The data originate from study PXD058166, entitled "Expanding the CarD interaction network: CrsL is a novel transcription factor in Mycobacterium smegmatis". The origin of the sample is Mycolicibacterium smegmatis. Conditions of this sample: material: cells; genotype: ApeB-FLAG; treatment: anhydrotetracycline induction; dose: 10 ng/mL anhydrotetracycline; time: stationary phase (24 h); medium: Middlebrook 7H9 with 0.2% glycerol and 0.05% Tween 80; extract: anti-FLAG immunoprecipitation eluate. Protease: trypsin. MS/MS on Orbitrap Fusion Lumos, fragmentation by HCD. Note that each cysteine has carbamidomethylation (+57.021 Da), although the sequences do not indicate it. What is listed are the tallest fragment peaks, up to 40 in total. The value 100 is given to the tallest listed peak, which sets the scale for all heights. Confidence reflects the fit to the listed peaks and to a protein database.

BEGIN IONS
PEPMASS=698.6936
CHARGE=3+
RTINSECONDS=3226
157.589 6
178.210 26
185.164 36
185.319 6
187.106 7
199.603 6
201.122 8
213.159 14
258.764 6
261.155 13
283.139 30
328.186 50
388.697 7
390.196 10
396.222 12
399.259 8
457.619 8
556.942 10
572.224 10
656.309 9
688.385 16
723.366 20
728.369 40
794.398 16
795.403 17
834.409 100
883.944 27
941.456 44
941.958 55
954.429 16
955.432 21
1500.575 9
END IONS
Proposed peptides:
#1 LVDVPDLGYFATDRPYPR, 0.90
Elemental formula: C97H144N24O28 | Share of listed intensity explained: 58% | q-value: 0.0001 | From protein: Carboxylic acid reductase (car, A0QWI7) | Organism: Mycolicibacterium smegmatis
Labelled peaks:
- 688.39: y5
- 728.37: y12++
- 834.41: y14++
- 883.94: y15++
- 941.46: y16++
- 213.16: b2
- 328.19: b3
- 185.16: a2
- 941.96: y16++ 13C